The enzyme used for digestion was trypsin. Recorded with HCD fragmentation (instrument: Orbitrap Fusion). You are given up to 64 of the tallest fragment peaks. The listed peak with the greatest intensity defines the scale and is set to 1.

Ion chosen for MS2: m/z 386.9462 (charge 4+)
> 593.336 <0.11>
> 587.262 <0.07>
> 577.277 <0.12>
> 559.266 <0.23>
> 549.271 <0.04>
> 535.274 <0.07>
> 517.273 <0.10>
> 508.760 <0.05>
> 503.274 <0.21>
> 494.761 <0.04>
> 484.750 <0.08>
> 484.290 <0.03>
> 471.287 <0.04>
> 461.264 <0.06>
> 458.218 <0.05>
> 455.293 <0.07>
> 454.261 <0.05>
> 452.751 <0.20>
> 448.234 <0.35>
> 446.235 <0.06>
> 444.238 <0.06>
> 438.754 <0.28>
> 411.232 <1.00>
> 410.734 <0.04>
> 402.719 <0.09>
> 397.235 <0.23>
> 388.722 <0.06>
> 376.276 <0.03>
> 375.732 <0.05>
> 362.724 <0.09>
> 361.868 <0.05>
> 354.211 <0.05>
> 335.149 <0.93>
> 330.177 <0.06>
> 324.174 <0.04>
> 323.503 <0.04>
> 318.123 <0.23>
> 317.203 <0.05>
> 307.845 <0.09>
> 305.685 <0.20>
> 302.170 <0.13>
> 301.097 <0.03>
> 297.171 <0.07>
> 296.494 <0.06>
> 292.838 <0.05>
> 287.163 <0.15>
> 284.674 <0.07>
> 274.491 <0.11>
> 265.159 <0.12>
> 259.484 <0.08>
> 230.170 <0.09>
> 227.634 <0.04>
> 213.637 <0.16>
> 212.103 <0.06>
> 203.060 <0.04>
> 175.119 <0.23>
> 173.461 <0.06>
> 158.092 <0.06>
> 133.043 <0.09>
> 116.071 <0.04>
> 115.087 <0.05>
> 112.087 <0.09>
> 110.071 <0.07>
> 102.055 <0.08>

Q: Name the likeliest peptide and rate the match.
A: (+229.16)-SHRPNM(+15.99)ELC(+57.02)R - 99%

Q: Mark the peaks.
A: 102.055 imm E, 110.071 imm H, 112.087 imm R-NH3, 133.043 imm C(cam), 158.092 y1-NH3, 175.119 y1, 212.103 int(PN), 227.634 b2²⁺, 230.170 cleaved tag, 274.491 b5³⁺, 297.171 b3-NH3²⁺, 305.685 b3²⁺, 317.203 b1, 318.123 y2-NH3, 323.503 b6³⁺, 335.149 y2, 354.211 b4²⁺, 402.719 b5-NH3²⁺, 411.232 b5²⁺, 448.234 y3, 454.261 b2, 484.750 b6²⁺, 549.271 b7²⁺, 559.266 y4-H2O, 577.277 y4, 593.336 b3-NH3

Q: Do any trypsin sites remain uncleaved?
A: Zero missed sites.